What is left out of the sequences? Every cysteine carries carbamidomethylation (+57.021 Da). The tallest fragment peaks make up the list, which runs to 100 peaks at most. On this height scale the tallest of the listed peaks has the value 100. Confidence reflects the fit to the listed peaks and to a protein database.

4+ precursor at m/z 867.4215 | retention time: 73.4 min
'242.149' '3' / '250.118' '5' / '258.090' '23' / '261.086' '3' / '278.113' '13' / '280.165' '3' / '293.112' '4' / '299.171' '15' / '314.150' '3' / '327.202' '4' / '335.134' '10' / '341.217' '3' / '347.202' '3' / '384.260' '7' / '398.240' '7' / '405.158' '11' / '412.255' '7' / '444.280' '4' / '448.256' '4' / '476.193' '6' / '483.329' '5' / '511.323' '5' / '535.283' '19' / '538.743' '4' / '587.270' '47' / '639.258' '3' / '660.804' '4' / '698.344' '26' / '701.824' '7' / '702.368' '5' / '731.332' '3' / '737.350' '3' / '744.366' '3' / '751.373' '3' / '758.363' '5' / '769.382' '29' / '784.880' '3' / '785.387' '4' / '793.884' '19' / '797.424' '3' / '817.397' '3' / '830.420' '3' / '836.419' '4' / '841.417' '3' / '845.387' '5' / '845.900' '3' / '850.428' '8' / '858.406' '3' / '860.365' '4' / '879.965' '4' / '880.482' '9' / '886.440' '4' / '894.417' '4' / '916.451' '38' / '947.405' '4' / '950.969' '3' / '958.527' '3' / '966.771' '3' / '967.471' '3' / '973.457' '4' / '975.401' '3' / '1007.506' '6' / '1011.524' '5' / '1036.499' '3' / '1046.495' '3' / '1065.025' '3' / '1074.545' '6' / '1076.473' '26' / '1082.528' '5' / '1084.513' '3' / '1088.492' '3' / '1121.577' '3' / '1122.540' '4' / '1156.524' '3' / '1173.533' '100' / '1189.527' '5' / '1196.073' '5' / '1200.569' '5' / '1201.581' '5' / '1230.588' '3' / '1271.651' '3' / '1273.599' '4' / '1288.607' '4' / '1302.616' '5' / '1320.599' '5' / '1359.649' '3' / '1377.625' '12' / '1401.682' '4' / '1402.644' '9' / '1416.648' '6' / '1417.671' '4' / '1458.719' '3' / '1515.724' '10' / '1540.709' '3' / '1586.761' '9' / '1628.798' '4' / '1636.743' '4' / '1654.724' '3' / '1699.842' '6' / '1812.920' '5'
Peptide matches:
1. AIGGLVTDGSVRDTDEIINYGFPCFAYSTTAR [99%]
Elemental formula: C152H232N40O51S | Mass error: +1.7 ppm | Explained intensity: 66% | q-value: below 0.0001 | Species: Phaeodactylum tricornutum | Order taken from the database: A1-G3, T7-E16, N19-Y20, T30-R32
Peak labels: 1173.533 [y10], 587.270 [y10^2], 916.451 [y8], 769.382 [y7], 698.344 [y6], 1076.473 [y9], 258.090 [int. PC], 793.884 [b16^2], 535.283 [y5], 299.171 [b4], 278.113 [int. NY], 1377.625 [y12], 405.158 [int. FPC], 335.134 [int. NYG], 1586.761 [b16], 850.428 [b17^2], 384.260 [a5], 412.255 [b5], 1699.842 [b17], 476.193 [int. PCFA], 250.118 [int. NY-CO], 483.329 [a6], 511.323 [b6], 1320.599 [y11], 1812.920 [b18], 448.256 [y4], 538.743 [y9^2], 785.387 [b16-H2O^2 M+1], 660.804 [y11^2], 327.202 [int. GGLV], 341.217 [int. IIN], 784.880 [b16-H2O^2], 841.417 [b17-H2O^2], 1654.724 [y14], 347.202 [y3], 242.149 [b3], 639.258 [int. PCFAY], 1065.025 [b21-H2O^2], 751.373 [y7-H2O]

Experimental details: Origin (species): Phaeodactylum tricornutum. Conditions of this sample: material: cells. Peptides were produced with trypsin as the protease. Instrument: Q Exactive Plus.